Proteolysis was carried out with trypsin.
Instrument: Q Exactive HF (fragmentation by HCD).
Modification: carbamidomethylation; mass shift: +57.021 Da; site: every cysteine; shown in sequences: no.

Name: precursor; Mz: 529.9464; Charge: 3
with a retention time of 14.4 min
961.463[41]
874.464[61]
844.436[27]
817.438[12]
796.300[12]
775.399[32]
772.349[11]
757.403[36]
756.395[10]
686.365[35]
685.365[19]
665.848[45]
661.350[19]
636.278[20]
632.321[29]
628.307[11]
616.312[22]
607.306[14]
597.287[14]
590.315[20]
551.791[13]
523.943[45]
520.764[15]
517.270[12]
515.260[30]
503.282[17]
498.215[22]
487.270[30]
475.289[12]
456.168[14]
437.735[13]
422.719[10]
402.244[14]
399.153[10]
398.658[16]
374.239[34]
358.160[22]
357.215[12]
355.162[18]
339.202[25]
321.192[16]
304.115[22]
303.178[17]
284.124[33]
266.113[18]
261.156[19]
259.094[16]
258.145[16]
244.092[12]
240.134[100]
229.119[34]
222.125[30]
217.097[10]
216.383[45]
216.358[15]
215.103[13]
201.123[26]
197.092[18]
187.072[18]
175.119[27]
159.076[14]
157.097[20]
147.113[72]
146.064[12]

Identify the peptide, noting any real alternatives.
EKVEEVGGKEEGGLK
Reliability: 99%
Alternative assignments: none

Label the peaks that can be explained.
240.134  b2-18
147.113  y1
874.464  y9
665.848  y13^2
523.943  parent-18^3
374.239  y4
487.270  y10^2
632.321  y6
339.202  b3-18
616.312  y12^2
358.160  VEE internal
503.282  y5
258.145  b2
607.306  y12-18^2
597.287  b5-18
437.735  y9^2
551.791  y11^2
357.215  b3
244.092  EGG internal
817.438  y8
Probable co-eluting peptide: VGENADSQIK, charge 2, m/z 530.77; its peaks: b2 157.097, y4 475.289, y5 590.315, y6 661.350, y7 775.399, y9 961.463